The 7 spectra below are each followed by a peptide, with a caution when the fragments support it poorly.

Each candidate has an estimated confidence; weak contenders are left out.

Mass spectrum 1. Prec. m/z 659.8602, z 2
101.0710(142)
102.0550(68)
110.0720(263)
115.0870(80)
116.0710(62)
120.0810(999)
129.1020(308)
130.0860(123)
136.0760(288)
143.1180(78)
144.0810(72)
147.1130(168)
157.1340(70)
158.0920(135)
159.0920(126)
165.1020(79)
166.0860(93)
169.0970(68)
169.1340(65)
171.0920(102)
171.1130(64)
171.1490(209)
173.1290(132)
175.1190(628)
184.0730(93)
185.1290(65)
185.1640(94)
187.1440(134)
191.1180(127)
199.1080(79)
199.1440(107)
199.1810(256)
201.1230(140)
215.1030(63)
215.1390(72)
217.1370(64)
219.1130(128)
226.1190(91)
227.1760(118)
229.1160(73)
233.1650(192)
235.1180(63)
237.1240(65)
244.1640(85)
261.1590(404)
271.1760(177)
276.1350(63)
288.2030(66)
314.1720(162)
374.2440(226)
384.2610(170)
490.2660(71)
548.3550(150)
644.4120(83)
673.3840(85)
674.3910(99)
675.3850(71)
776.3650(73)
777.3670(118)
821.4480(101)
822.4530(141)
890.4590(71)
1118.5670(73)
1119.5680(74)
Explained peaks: y(1) +R = 175.1190 | y(6) = 776.3650 | b(2) +VV = 199.1440 | b(3) +D = 314.1720 | y(1)-17 = 158.0920 | a(2) = 171.1490 | Imm-Q = 101.0710 | Imm-E = 102.0550 | y(6)+i = 777.3670
Shortlist:
1. VVDLIQELC(+57.02)AR selected as M+3, 0.30

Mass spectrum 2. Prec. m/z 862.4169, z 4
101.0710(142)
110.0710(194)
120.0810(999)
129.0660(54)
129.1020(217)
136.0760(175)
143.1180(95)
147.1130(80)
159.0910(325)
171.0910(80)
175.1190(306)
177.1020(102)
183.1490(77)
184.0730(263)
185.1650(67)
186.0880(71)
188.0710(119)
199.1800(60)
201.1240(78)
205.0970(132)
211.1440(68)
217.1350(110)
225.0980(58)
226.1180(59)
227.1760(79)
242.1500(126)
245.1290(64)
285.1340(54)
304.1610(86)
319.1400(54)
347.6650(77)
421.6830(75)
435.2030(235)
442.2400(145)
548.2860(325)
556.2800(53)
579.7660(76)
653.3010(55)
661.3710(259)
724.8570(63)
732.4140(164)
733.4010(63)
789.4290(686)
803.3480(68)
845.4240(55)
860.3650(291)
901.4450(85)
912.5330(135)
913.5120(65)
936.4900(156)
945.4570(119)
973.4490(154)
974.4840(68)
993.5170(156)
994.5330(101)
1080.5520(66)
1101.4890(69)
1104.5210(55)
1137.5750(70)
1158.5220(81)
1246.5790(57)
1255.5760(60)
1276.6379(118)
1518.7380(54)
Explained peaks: y(1) +R = 175.1190 | y(2) +E = 304.1610 | y(3) +M = 435.2030 | y(4) +L = 548.2860 | y(5) +L = 661.3710 | y(6) +A = 732.4140 | y(7) +G = 789.4290 | y(8) +F = 936.4900 | y(9) +G = 993.5170 | y(10) +S = 1080.5520 | y(11) +G = 1137.5750 | b(4) = 442.2400 | b(5) +N = 556.2800 | b(7) +C(+57.02)S = 803.3480 | b(8) +G = 860.3650 | b(9) +L = 973.4490 | b(10) +Q = 1101.4890 | b(11) +G = 1158.5220 | b(11)(2+) = 579.7660 | b(12)(2+) +F = 653.3010 | b(16)(2+) = 901.4450 | b(2)-17(2+) = 120.0810 | b(8)-18(2+) = 421.6830 | b(25)-17(2+) = 1246.5790 | a(9) = 945.4570 | GA internal = 129.0660 | GF-28 internal = 177.1020 | QG internal = 186.0880 | LL-28 internal = 199.1800 | GF internal = 205.0970 | LM-28 internal = 217.1350 | HS internal = 225.0980 | LL internal = 227.1760 | LQ internal = 242.1500 | LM internal = 245.1290 | FH internal = 285.1340 | FGGG internal = 319.1400 | Imm-Q = 101.0710 | Imm-H = 110.0710
Shortlist:
1. RVADNC(+57.02)SGLQGFLVFHSFGGGTGSGFGALLMER selected as M+2, 0.95
Formula: C151H230N44O45S2
Explained intensity: 70%
Cleavages seen: 20 of 32

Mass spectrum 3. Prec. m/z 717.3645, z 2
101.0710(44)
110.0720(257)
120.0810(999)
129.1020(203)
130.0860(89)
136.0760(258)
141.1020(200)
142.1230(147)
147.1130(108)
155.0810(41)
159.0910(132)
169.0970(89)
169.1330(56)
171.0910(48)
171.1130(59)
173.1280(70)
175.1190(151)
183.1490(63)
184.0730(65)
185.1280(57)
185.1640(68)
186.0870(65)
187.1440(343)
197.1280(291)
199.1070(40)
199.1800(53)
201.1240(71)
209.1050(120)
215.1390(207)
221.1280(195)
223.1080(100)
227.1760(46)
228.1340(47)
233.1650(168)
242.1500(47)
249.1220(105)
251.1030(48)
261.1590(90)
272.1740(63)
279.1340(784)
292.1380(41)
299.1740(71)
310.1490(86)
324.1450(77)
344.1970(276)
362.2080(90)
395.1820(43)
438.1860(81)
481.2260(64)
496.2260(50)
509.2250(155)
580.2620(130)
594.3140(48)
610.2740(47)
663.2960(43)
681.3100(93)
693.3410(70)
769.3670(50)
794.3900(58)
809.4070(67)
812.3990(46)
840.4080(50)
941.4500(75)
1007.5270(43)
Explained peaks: no assignments
Shortlist: unassigned

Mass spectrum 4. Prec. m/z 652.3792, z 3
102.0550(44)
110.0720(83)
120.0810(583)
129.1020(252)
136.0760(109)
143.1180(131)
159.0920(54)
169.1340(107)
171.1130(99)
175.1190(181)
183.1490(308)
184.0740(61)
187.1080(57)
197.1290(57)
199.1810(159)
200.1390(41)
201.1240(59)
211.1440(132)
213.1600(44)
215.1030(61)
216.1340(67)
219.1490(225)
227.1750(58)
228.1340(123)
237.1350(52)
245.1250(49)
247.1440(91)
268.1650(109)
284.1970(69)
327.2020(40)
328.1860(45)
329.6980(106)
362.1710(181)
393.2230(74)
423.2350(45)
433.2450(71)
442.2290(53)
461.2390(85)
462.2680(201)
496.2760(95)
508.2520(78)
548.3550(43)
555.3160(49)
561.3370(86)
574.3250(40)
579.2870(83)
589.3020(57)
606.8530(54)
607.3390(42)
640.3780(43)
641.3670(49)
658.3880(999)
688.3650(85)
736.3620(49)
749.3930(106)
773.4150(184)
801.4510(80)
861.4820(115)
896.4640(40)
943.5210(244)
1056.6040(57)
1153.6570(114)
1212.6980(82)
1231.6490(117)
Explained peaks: y(1) +R = 175.1190 | y(4) +SLS = 462.2680 | y(5) +V = 561.3370 | y(6) +P = 658.3880 | y(6)(2+) = 329.6980 | y(7) +D = 773.4150 | y(9) +GI = 943.5210 | y(10) +I = 1056.6040 | y(11) +P = 1153.6570 | b(2) +FV = 247.1440 | b(3) +D = 362.1710 | b(4) +V = 461.2390 | b(5) +I = 574.3250 | b(6) +N = 688.3650 | b(7) +L = 801.4510 | y(2)-17 = 245.1250 | y(6)-18 = 640.3780 | y(6)-17 = 641.3670 | a(2) = 219.1490 | a(4) = 433.2450 | IG-28 internal = 143.1180 | PV-28 internal = 169.1340 | IG internal = 171.1130 | LP-28 internal = 183.1490 | VS internal = 187.1080 | PV internal = 197.1290 | IN-28 internal = 200.1390 | SL internal = 201.1240 | LP internal = 211.1440 | VI internal = 213.1600 | VD internal = 215.1030 | IN internal = 228.1340 | PIG internal = 268.1650 | IGI internal = 284.1970 | VIN internal = 327.2020 | DVI internal = 328.1860 | DVIN internal = 442.2290 | PIGID internal = 496.2760 | Imm-F = 120.0810
Shortlist:
1. FVDVINLPIGIDPVSLSR selected as M+1, 0.90
Formula: C90H148N22O26
Explained intensity: 73%
Cleavages seen: 13 of 17

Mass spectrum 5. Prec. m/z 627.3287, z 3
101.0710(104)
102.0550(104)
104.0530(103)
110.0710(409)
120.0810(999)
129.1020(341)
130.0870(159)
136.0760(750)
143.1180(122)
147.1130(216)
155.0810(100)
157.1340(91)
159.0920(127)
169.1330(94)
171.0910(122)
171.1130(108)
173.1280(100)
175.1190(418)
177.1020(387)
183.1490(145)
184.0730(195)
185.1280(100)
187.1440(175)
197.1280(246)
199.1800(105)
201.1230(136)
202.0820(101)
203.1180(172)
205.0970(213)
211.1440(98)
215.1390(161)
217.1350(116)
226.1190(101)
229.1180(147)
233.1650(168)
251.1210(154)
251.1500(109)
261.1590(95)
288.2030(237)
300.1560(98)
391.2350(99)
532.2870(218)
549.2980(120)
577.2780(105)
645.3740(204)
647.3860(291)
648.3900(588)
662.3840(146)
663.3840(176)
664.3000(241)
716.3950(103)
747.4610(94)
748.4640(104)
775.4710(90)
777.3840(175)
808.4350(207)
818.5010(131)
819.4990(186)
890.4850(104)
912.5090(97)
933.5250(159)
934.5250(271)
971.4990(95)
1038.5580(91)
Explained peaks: y(1) +K = 147.1130 | y(5) = 577.2780 | y(6) +S = 664.3000 | y(7) +L = 777.3840 | y(8) +I = 890.4850 | b(6) = 663.3840 | y(1)-18 = 129.1020 | y(1)-17 = 130.0870 | b(5)-18 = 532.2870 | b(6)-18 = 645.3740 | b(7)-18 = 808.4350 | b(8)-18 = 971.4990 | a(1) = 102.0550 | Imm-M = 104.0530 | Imm-H = 110.0710 | Imm-Y = 136.0760
Shortlist:
1. EAIVHLYYILSNANMK selected as M+1, 0.90
Formula: C86H135N21O24S
Explained intensity: 30%
Cleavages seen: 6 of 15

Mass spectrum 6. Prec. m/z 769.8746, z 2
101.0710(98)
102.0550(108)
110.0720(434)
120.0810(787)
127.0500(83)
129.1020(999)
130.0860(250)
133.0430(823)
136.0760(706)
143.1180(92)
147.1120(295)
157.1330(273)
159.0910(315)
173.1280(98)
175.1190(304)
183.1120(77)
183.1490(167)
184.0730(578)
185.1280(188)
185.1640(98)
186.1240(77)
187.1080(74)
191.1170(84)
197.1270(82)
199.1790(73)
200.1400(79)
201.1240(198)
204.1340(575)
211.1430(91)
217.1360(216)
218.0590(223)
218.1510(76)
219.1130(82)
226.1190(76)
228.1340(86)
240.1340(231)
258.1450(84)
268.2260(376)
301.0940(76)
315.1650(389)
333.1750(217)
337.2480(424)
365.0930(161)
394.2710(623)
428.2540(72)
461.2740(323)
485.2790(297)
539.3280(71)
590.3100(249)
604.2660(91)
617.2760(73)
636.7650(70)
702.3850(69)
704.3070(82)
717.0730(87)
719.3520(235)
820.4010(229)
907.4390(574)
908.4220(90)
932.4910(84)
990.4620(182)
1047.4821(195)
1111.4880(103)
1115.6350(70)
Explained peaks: y(1) +K = 147.1120 | y(2) +G = 204.1340 | y(3) +E = 333.1750 | y(4) +K = 461.2740 | y(5) +E = 590.3100 | y(8) +STE = 907.4390 | y(10) +GM(+15.99) = 1111.4880 | b(1) +(+210.20)-G = 268.2260 | b(2) +C(+57.02) = 428.2540 | b(3) +G = 485.2790 | b(5) +M(+15.99)S = 719.3520 | b(6) +T = 820.4010 | y(1)-18 = 129.1020 | y(1)-17 = 130.0860 | y(2)-18 = 186.1240 | y(2)-17 = 187.1080 | y(3)-18 = 315.1650 | C(+57.02)GM(+15.99) internal = 365.0930 | Imm-E = 102.0550 | Imm-C(cam) = 133.0430
Shortlist:
1. (+210.20)-GC(+57.02)GM(+15.99)STEEKEGK, 0.90
Formula: C64H111N15O24S2
Explained intensity: 44%
Cleavages seen: 11 of 11

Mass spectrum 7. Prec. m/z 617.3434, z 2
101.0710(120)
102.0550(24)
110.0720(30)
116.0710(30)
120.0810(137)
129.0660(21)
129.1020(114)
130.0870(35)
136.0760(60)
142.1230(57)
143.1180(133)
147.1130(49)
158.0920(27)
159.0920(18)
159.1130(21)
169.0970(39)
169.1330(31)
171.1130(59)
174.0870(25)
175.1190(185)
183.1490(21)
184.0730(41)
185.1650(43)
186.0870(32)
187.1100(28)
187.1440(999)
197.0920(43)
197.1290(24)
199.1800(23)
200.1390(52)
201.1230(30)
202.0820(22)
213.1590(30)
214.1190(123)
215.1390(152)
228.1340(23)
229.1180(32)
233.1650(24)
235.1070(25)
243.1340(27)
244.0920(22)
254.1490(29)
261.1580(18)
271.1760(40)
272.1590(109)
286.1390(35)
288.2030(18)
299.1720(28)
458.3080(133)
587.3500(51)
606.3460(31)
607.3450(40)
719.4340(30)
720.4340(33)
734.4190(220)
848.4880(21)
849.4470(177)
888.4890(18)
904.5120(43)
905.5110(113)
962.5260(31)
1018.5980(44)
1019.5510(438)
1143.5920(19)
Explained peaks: y(1) +R = 175.1190 | y(2) +I = 288.2030 | y(4) +GL = 458.3080 | y(5) +E = 587.3500 | y(6) +F = 734.4190 | y(7) +D = 849.4470 | y(8) +L = 962.5260 | y(9) +G = 1019.5510 | b(2) +TI = 215.1390 | b(3) +G = 272.1590 | y(1)-17 = 158.0920 | y(2)-17 = 271.1760 | b(2)-18 = 197.1290 | b(3)-18 = 254.1490 | a(2) = 187.1440 | IG-28 internal = 143.1180 | IG internal = 171.1130 | LD-28 internal = 201.1230 | LD internal = 229.1180 | GLD internal = 286.1390 | Imm-E = 102.0550 | Imm-F = 120.0810
Shortlist:
1. TIGLDFEGLIR, 0.99
Formula: C56H92N14O17
Explained intensity: 65%
Cleavages seen: 8 of 10

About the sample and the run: Species sampled: Neurospora crassa. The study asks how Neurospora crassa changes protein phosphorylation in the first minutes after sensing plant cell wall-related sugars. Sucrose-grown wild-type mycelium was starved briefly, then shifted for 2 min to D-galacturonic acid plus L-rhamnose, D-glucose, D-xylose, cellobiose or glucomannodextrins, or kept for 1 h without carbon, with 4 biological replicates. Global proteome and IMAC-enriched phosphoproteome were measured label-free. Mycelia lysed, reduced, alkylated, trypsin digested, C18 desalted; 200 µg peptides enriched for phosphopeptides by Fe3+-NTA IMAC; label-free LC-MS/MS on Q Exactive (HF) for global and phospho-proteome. Experimental condition: strain: FGSC 2489; genotype: wild type; medium: Vogel's salts, pre-grown on 2% sucrose; treatment: glucomannodextrins; dose: 2 mM; time: 2 minute. Digestion was done with trypsin.